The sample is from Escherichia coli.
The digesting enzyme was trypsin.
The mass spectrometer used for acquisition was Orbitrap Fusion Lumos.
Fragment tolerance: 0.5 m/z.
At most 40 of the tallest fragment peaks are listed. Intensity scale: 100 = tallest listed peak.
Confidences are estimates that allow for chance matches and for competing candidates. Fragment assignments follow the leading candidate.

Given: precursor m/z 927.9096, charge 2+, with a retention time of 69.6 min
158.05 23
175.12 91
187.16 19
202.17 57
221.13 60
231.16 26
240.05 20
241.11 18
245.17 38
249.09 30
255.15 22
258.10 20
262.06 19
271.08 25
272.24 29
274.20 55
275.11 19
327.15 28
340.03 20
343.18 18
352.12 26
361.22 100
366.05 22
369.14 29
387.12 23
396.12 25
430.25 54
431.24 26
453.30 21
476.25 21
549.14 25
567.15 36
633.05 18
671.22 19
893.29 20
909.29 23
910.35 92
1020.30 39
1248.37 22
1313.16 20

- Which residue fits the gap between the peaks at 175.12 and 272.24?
  Measured gap 97.12 versus residue mass 97.05: a match to proline (P).

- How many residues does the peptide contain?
  Residue count: 15.

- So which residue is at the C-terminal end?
  Arginine, written R.

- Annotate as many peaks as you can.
  * 158.05 = y1-17
* 175.12 = y1
* 221.13 = a2
* 231.16 = b2-18
* 249.09 = b2
* 255.15 = y2-17
* 272.24 = y2
* 369.14 = y3-17
* 633.05 = y5
* 1020.30 = y8
* 1248.37 = y10

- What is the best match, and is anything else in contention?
  1) TFTEQEVC(cam)NIC(cam)SNPR (very strong)

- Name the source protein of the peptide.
  Recombination protein RecR (recR, P0A7H8), residues 62 to 76.

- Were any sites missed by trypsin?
  Count: 0.

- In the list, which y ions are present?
  y1, y2, y5, y8 and y10.